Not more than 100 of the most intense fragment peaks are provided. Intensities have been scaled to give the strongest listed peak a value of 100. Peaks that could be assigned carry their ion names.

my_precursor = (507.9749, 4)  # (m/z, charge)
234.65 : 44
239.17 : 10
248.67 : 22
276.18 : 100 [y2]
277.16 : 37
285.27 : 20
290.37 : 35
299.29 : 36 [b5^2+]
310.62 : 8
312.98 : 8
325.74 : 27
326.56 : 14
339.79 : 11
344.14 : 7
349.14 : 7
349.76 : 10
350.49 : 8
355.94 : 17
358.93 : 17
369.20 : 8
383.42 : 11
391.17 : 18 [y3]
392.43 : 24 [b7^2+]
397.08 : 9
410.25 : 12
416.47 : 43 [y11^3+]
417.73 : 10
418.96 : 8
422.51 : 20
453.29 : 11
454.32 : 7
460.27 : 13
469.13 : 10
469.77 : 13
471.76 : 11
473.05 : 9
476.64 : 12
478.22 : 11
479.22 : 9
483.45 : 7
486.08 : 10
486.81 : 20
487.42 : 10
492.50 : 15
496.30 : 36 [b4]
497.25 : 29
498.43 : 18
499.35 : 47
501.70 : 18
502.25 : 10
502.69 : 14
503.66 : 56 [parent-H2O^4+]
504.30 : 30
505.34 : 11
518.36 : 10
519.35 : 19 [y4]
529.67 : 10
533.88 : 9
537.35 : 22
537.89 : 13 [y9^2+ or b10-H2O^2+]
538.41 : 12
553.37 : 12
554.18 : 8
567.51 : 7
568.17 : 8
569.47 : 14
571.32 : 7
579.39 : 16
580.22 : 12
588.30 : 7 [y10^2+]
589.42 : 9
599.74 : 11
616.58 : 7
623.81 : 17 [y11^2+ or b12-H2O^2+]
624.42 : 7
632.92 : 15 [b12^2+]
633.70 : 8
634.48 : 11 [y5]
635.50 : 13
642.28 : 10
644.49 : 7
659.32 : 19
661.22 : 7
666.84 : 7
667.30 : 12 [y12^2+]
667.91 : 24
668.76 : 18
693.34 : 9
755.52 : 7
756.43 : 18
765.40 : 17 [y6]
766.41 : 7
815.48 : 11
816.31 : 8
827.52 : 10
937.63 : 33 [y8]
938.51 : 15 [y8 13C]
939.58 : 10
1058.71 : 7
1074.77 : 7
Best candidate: SRDHTVSATHGDMDQN(+0.98)TR (prob. 0.95)
Modifications: deamidation on N16 | Molecular formula: C78H125N29O33S | Explained intensity: 30% | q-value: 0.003 | Residues whose order the peaks leave open: S1-H4, T9-H10, G11-D12, T17-R18

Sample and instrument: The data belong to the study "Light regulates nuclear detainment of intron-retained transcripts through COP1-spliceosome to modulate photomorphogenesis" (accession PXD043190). This sample is of Arabidopsis thaliana origin. Sample conditions: genotype: DCS4 overexpression (Flag tag); treatment: immunoprecipitation bait DCS4 (Flag tag). Enzyme: trypsin. The spectra come from Orbitrap Fusion, and fragmentation was by HCD. The fragment scans are low resolution (about ±0.5 m/z).